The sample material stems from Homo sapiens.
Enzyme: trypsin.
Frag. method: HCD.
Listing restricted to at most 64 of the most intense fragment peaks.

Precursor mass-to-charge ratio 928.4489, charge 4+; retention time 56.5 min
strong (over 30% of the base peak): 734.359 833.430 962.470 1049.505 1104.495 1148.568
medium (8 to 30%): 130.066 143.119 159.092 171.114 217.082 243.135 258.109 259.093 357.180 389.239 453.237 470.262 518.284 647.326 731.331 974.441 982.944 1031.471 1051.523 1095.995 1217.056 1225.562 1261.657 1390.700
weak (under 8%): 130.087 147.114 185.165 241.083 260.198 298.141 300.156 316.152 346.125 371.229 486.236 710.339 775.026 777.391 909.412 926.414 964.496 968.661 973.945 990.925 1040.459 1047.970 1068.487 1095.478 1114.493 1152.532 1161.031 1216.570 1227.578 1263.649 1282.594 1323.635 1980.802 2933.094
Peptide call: QEVIQEEEEIIHEDNEWGIELVSEVSEEELK
ID confidence: confident, 99%
Other possibilities: none close
Chemical formula: C160H248N38O63; Theoretical neutral mass: 3709.7370 Da; Matched intensity: 78%; Bond coverage: 19 of 30; Measured neutral mass: 3709.766 Da
Peak annotations: 147.11 y1, 260.20 y2, 389.24 y3, 518.28 y4, 647.33 y5, 734.36 y6, 833.43 y7, 962.47 y8, 1049.51 y9, 1148.57 y10, 1261.66 y11, 1390.70 y12, 258.11 b2, 357.18 b3, 470.26 b4, 1114.49 b9, 1227.58 b10, 982.94 b16++, 1104.50 b18++, 1161.03 b19++, 1225.56 b20++, 130.09 y1-NH3, 371.23 y3-H2O, 241.08 b2-NH3, 453.24 b4-NH3, 710.34 b6-NH3, 1323.64 b11-NH3, 909.41 b15-H2O++, 973.95 b16-H2O++, 1152.53 b19-NH3++, 143.12 internal-GI-CO, 171.11 internal-GI, 217.08 internal-SE, 243.14 internal-EI, 259.09 internal-EE, 298.14 internal-VSE-H2O, 300.16 internal-GIE, 316.15 internal-VSE, 346.13 internal-SEE, 486.24 internal-EWGI, 159.09 imm(W)